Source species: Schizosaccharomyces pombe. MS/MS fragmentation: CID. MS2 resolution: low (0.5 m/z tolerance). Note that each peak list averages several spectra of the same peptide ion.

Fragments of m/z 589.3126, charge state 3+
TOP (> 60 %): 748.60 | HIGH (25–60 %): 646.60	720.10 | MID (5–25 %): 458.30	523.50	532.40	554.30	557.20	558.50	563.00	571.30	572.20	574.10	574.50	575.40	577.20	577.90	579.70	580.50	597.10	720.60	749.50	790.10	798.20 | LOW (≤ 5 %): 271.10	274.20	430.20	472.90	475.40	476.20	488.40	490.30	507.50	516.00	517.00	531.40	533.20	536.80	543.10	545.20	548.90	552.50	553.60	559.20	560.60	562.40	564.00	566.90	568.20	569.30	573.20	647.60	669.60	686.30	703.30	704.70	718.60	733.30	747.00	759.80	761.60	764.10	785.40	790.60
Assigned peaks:
271.10: b3+
274.20: y2+
531.40: y4+
532.40: y14+++
557.20: b6-NH3+
574.10: b6+
646.60: y11++
720.10: y12++
748.60: y13++
798.20: y14++
ID: GNVGFVFTNADLKEVR
Confidence: 99%
Modified residues: none; Elemental formula: C79H124N22O24; Cleavages seen: 7 of 15; Protein match: Large ribosomal subunit protein uL10 (rpp0, O74864); Position in protein: 82-97; Protein's organism: Schizosaccharomyces pombe; Order taken from the database: G1-N2, F7-L12, K13-E14, V15-R16